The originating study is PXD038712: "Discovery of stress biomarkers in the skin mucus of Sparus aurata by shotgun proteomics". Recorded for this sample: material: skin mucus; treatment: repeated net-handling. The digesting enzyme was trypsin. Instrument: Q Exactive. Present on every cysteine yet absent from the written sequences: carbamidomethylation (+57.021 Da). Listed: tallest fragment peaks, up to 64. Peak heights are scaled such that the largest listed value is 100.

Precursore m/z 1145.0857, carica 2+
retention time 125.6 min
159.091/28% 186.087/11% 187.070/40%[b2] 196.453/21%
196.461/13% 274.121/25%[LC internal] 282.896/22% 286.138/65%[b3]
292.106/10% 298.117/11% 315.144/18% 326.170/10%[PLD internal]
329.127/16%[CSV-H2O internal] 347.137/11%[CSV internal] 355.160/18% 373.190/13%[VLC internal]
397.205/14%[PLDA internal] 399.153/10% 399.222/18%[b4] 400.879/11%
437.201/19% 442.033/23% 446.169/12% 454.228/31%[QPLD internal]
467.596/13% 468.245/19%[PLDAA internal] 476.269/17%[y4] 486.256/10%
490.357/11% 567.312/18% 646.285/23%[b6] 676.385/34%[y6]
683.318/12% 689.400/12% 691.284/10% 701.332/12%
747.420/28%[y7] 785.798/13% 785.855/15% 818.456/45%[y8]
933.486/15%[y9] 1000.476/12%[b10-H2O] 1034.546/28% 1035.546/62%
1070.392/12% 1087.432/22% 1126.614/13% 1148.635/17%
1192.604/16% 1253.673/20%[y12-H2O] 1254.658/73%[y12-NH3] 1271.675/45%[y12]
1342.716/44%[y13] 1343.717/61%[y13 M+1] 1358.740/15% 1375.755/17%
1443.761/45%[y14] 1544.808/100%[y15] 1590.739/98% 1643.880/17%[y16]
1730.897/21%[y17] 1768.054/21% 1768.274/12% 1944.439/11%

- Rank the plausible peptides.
  GEVLCSVTTAQPLDAASLSELK
Certainty: very strong
Could also be: none